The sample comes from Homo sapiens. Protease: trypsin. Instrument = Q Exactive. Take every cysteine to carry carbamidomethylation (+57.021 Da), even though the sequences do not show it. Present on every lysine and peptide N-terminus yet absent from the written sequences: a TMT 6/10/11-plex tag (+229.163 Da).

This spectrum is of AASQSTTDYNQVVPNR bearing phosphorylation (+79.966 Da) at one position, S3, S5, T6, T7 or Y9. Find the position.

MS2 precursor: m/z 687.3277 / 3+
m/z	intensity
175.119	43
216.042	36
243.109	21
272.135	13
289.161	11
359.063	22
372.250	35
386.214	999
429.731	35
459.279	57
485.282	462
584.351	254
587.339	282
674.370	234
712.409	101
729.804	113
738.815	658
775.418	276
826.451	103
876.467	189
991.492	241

ion(s): b7+ at 876.467 and b8+ at 991.492 | fits: Y9 | does not fit: T7. b6+ at 775.418, b7+ at 876.467 and b8+ at 991.492 can be matched with the modification on Y9, but not with it on T6. Y9 fits b5+ at 674.370, b6+ at 775.418 and b8+ at 991.492; the alternative, S5, fails to. Position of the modification: Y9. Written out: AASQSTTDY(ph)NQVVPNR.

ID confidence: very strong
Peak labels: 175.119 (y1+); 289.161 (y2+); 386.214 (y3+); 485.282 (y4+); 584.351 (y5+); 712.409 (y6+); 826.451 (y7+); 372.250 (b2+); 459.279 (b3+); 587.339 (b4+); 674.370 (b5+); 775.418 (b6+); 876.467 (b7+); 991.492 (b8+); 272.135 (y2-NH3+); 243.109 (int(NQ)); 359.063 (int(DY(ph))); 216.042 (imm. Y(ph))